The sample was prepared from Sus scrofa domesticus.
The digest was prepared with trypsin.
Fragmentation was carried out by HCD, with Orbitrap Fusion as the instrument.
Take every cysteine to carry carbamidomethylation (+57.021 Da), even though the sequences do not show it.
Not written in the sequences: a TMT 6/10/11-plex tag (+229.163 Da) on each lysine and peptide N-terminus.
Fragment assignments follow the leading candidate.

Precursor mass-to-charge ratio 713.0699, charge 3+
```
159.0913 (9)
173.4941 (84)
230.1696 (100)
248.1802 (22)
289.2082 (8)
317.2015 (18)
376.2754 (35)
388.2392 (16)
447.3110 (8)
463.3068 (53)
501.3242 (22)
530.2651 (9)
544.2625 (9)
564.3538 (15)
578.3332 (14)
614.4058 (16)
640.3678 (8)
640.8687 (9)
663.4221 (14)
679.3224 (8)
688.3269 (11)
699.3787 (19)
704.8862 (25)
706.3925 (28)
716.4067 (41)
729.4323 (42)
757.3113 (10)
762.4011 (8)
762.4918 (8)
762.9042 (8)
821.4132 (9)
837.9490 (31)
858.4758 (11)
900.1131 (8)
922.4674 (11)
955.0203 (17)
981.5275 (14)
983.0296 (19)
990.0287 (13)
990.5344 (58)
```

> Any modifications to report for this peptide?
No reportable modification.

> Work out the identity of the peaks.
376.28 (y1); 463.31 (y2); 578.33 (y3); 706.39 (y4); 821.41 (y5); 922.47 (y6); 640.37 (y7²⁺); 704.89 (y8²⁺); 762.40 (y9²⁺); 317.20 (b1); 388.24 (b2); 501.32 (b3); 614.41 (b4); 729.43 (b5); 858.48 (b6); 716.41 (b9²⁺); 837.95 (b11²⁺); 289.21 (a1); 230.17 (whole tag); 640.87 (y7²⁺ iso1); 762.90 (y9²⁺ iso1)

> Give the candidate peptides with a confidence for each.
* SALLDEKTDQDSK (very high)

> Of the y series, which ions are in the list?
y1, y2, y3, y4, y5, y6, y7, y8 and y9.

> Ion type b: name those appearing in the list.
b1, b2, b3, b4, b5, b6, b9 and b11.

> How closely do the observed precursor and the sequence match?
Theory gives m/z 713.0700; the error is then -0.2 ppm.

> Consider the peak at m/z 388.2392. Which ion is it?
The peak at m/z 388.2392 comes from b2, that is, the first 2 residues (SA), charge 1+.